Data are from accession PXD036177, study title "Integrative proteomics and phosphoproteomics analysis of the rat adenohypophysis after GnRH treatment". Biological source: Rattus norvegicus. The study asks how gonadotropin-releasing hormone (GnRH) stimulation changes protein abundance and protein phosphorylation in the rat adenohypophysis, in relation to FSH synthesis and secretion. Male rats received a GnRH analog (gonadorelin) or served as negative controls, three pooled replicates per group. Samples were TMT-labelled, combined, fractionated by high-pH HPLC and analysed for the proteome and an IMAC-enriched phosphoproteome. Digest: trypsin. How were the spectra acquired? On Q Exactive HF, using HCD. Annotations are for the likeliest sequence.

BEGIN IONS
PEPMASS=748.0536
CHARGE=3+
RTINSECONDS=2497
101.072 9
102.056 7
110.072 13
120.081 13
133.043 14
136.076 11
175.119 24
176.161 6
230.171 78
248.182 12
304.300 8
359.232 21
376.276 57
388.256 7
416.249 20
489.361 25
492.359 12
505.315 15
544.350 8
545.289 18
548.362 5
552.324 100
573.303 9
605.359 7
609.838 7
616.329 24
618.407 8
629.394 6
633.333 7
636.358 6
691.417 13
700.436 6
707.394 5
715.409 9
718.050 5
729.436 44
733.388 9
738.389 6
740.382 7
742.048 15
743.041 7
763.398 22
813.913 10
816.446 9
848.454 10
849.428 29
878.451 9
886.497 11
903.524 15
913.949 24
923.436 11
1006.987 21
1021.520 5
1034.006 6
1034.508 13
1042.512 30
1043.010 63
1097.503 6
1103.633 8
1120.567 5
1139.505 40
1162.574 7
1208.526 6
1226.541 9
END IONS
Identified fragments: 175.119 (y1) | 359.232 (y4(2+)) | 903.524 (y6) | 1103.633 (y8) | 552.324 (y8(2+)) | 609.838 (y9(2+)) | 740.382 (y11(2+)) | 813.913 (y12(2+)) | 849.428 (y13(2+)) | 913.949 (y14(2+)) | 416.249 (b1) | 545.289 (b2) | 616.329 (b3) | 763.398 (b4) | 923.436 (b5) | 1139.505 (b7) | 1226.541 (b8) | 1034.508 (b14(2+)) | 629.394 (y3-NH3) | 700.436 (y4-NH3) | 886.497 (y6-NH3) | 1208.526 (b8-H2O) | 388.256 (a1) | 742.048 (prec-H2O(3+)) | 102.056 (imm E) | 120.081 (imm F) | 133.043 (imm C(cam)) | 230.171 (tag ion)
Plausible peptides:
- (tmt)-WEAFC(cam)TDSLGEANK(tmt)R (99%)
PTMs: a TMT 6/10/11-plex tag on the N-terminus, carbamidomethylation on C5 and a TMT 6/10/11-plex tag on K14 | Molecular formula: C92[13C]8H154N24[15N]2O30S | Error: +6.0 ppm | Share of listed intensity explained: 54% | Source protein: Protein phosphatase 6, regulatory subunit 3 (Ppp6r3, A0ABK0LZ23) | Species: Rattus norvegicus | Measured neutral mass: 2241.139 Da | Stretches of unproven order: G10-E11, A12-K14